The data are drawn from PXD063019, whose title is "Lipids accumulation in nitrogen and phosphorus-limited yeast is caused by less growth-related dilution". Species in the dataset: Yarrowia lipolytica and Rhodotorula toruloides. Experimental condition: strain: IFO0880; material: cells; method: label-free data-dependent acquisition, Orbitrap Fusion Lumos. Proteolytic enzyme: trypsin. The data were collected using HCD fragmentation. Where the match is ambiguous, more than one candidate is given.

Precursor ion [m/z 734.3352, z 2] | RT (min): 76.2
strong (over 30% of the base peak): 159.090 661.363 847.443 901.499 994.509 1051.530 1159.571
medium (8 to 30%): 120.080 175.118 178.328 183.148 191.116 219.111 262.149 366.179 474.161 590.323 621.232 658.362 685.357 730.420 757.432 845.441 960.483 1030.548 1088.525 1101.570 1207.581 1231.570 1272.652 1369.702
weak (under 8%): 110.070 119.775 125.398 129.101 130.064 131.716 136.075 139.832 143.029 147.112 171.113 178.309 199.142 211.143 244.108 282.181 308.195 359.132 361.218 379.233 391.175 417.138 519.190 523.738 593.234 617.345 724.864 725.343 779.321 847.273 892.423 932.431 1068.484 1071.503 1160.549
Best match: DDWGFWATQVSR
Confidence in the match: almost certain
Formula: C67H90N18O20
Share of listed intensity explained: 49%
Bond coverage: 8 of 11
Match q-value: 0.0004
Ion assignments:
imm F	120.08
imm W	159.09
y1	175.12
internal WG	244.11
y2	262.15
internal DWG	359.13
y3	361.22
internal WGF	391.18
b3	417.14
b4	474.16
y5	590.32
a5	593.23
b5	621.23
y6	661.36
y7	847.44
y8	994.51
y9	1051.53